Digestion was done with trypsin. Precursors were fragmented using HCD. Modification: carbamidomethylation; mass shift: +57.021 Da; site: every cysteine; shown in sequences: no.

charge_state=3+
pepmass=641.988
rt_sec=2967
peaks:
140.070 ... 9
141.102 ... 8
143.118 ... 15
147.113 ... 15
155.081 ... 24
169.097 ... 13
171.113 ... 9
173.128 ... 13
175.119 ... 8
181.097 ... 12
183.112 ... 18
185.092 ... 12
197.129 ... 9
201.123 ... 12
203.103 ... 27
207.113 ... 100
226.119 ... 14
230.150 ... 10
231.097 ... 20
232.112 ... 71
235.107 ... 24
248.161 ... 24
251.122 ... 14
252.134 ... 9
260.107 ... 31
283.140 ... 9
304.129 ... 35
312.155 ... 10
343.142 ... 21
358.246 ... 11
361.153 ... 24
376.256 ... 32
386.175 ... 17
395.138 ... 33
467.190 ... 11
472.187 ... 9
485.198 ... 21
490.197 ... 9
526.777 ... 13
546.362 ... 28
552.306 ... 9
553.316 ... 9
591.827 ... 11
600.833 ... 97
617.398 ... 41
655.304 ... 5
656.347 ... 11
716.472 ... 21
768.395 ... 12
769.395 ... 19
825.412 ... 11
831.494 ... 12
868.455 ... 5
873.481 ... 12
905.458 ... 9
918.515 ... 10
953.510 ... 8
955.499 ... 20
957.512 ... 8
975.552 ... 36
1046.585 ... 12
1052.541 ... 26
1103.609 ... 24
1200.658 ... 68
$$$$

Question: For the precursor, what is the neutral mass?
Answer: Result 1922.942 Da; calc: (m/z − 1.00728) × 3.

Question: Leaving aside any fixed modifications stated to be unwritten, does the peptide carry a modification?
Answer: No, there is none to report.

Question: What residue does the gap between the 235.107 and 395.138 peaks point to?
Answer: They sit 160.031 apart, and that matches cysteine (C) with carbamidomethylation (residue mass 160.031).

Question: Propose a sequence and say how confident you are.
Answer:
- AYCVTEPGAGSDVAGIKTK (confidence 99%)

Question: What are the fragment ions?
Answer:
internal VA-CO 143.12
y1 147.11
internal PG 155.08
internal VA 171.11
internal VT-CO 173.13
internal VT-H2O 183.11
internal VT 201.12
internal TE-CO 203.10
a2 207.11
internal PGA 226.12
y2-H2O 230.15
internal TE 231.10
internal CV-CO 232.11
b2 235.11
y2 248.16
internal CV 260.11
internal PGAG 283.14
internal CVT-H2O 343.14
y3-H2O 358.25
internal CVT 361.15
y3 376.26
b3 395.14
internal PGAGSD 485.20
internal CVTE 490.20
y5 546.36
y12^2 552.31
y13-H2O^2 591.83
y13^2 600.83
y6 617.40
y14-H2O^2 656.35
y7 716.47
y8 831.49
y10 975.55
y11 1046.59
y12 1103.61
y13 1200.66

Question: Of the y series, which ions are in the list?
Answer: y1, y2, y3, y5, y6, y7, y8, y10, y11, y12 and y13.

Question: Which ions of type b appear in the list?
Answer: b2 and b3.

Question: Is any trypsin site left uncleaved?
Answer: n = 1; after K17.

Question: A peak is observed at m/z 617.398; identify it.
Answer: m/z 617.398: y6, the last 6 residues (AGIKTK), charge 1+.